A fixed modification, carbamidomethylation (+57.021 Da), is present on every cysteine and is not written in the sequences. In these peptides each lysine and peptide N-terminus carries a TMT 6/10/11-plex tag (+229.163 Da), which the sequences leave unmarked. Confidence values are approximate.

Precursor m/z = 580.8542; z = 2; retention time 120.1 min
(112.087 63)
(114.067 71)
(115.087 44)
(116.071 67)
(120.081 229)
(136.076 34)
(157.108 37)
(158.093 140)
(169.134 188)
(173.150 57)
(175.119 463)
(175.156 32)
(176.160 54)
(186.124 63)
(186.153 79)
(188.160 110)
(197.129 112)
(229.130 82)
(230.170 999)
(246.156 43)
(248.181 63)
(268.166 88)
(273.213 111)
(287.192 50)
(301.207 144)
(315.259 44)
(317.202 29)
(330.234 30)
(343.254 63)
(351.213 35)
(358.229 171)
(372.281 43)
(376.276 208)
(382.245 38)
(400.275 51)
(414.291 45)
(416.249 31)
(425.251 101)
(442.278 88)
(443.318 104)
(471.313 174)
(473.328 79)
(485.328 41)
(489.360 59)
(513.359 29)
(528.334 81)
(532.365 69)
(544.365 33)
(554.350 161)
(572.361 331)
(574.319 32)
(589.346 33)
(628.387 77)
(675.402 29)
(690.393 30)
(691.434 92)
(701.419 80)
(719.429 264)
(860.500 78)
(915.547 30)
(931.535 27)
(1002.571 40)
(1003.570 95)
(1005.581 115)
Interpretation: AGLTFPVAR (prob. 99%)
Modifications: only the fixed ones
Formula: C51[13C]4H90N13[15N]O13
Monoisotopic mass: 1159.6916 Da
Mass error: +1.9 ppm
Share of listed intensity explained: 68%
Cleavages seen: 7 of 8
Neutral mass: 1159.694 Da
Stretches of unproven order: P6-V7
Ion assignments: 112.09 = imm. R-17, 120.08 = imm. F, 157.11 = y1-18, 158.09 = y1-17, 169.13 = int PV-28, 175.12 = y1, 197.13 = int PV, 229.13 = y2-17, 230.17 = intact tag, 246.16 = y2, 268.17 = int PVA, 273.21 = a1, 301.21 = b1, 330.23 = a2, 358.23 = b2, 425.25 = y4-17, 442.28 = y4, 443.32 = a3, 471.31 = b3, 544.37 = a4, 554.35 = b4-18, 572.36 = b4, 589.35 = y5, 690.39 = y6, 691.43 = a5, 701.42 = b5-18, 719.43 = b5, 860.50 = y8, 915.55 = b7

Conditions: The origin of the sample is Emiliania huxleyi. Digestion of the proteins employed trypsin. Instrument used: Q Exactive HF. Fragmentation used: HCD.